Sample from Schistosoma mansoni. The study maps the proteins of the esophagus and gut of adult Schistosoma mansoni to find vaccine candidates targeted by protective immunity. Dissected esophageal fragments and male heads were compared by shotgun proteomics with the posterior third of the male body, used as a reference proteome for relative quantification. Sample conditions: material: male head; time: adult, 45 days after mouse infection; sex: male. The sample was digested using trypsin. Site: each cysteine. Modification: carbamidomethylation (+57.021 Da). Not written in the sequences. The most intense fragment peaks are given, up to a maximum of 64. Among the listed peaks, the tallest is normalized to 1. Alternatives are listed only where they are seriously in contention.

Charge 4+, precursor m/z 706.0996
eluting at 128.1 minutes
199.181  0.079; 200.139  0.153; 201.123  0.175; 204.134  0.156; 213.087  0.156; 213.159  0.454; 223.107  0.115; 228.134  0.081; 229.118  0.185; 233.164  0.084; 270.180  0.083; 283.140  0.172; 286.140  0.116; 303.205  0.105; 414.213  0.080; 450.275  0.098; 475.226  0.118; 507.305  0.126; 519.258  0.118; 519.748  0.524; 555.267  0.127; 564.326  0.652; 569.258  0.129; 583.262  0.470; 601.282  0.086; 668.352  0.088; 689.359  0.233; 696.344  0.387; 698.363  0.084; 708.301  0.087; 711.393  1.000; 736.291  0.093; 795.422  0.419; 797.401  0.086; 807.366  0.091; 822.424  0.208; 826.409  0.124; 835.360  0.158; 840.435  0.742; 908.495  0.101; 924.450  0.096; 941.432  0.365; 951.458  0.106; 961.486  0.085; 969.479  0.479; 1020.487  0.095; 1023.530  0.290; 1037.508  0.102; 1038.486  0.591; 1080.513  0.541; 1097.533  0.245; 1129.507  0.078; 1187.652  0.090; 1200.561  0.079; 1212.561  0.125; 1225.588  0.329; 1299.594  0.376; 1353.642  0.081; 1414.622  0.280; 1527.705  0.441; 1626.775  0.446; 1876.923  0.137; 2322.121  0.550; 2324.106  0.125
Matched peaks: y4 (507.305); y5 (564.326); y6 (711.393); y7 (840.435); y8 (969.479); y9 (1097.533); y10 (1212.561); y11 (1299.594); y12 (1414.622); y13 (1527.705); y14 (1626.775); y16 (1876.923); y17(2+) (1020.487); y20 (2322.121); b3 (270.180); y7-18 (822.424); y8-18 (951.458); y9-17 (1080.513); internal-VE-28 (201.123); internal-IV (213.159); internal-VE (229.118); internal-PGQ (283.140); internal-GVE (286.140); internal-YHI (414.213); internal-PGQYH (583.262); internal-PGQYHI (696.344)
Hits: {"IGVETPGQYHIVLDSDQEEFGGFKR": 0.99}
Chemical formula: C126H189N33O41
Calculated monoisotopic mass: 2820.3719 Da
Mass error: -0.9 ppm
Matched intensity: 59%
Cleavages seen: 15 of 24
Neutral mass: 2820.369 Da
Order not shown by the fragments: I1-V3, E4-T5, P6-Q8, H10-I11, G22-R25